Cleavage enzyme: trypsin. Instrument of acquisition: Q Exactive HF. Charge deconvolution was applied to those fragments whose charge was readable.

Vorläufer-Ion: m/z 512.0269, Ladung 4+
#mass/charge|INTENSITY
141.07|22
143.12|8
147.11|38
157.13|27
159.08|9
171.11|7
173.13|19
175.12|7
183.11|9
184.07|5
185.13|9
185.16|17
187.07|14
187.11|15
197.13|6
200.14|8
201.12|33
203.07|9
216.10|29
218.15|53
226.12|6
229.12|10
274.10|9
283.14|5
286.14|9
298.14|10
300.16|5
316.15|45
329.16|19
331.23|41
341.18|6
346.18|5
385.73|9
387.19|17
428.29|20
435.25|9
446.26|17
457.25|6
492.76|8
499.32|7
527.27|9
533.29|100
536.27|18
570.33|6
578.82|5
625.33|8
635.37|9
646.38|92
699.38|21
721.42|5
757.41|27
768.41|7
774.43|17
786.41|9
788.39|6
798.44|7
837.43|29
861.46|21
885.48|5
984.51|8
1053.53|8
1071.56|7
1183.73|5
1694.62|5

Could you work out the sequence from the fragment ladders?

With a charge of 4+, the precursor at m/z 512.0269 amounts to 2044.078 Da as a neutral molecule.

y ladder from the C-terminus, baseline water + proton = 19.018:
y1 147.11: +128.09 = K
y2 218.15: +71.04 = A
y3 331.23: +113.08 = L/I
y4 446.26: +115.03 = D
y5 533.29: +87.03 = S
y6 646.38: +113.09 = L/I
y7 774.43: +128.05 = Q
y8 861.46: +87.03 = S
The last y ion falls 1183.63 short of MH+, which corresponds to a stretch of undetermined residues

From the N-terminus, the b series, with one proton (1.007) as its origin:
b(n) 329.16: +328.15 = a stretch of undetermined residues
b(n) 457.25: +128.09 = K
b(n) 570.33: +113.08 = L/I
b(n) 699.38: +129.05 = E
b(n) 798.44: +99.06 = V
b(n) 984.51: +186.07 = a gap (could be W, or A + D, or E + G, in either order)
b(n) 1071.56: +87.05 = S

Between the cleavages of b 1071.56 and y 861.46, by the precursor mass: 113.07 = L/I

Partial sequence: (328.15 Da)KLEV(186.07 Da)SLSQLSDLAK. Each L may be isoleucine.

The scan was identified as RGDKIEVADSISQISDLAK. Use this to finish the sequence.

RGD accounts for the 328.15 gap (calc. 328.150).
AD accounts for the 186.07 gap (calc. 186.064).
The whole peptide comes to 2044.080 Da, against 2044.078 measured.

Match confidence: near certain
Annotation: 147.11 y1 | 218.15 y2 | 331.23 y3 | 446.26 y4 | 533.29 y5 | 646.38 y6 | 774.43 y7 | 861.46 y8 | 329.16 b3 | 457.25 b4 | 570.33 b5 | 699.38 b6 | 798.44 b7 | 435.25 b8²⁺ | 984.51 b9 | 492.76 b9²⁺ | 1071.56 b10 | 536.27 b10²⁺ | 200.14 y2-H2O | 201.12 y2-NH3 | 757.41 y7-NH3 | 786.41 y15-NH3²⁺ | 341.18 b6-H2O²⁺ | 1053.53 b10-H2O | 527.27 b10-H2O²⁺ | 143.12 VA-CO internal | 157.13 LA-CO internal | 159.08 AD-CO internal | 171.11 VA internal | 185.13 LA internal | 187.07 AD internal | 203.07 DS internal | 216.10 SQ internal | 229.12 EV internal | 274.10 ADS internal | 286.14 VAD internal | 298.14 DSI-H2O internal | 300.16 EVA internal | 316.15 DSI internal | 387.19 ADSI internal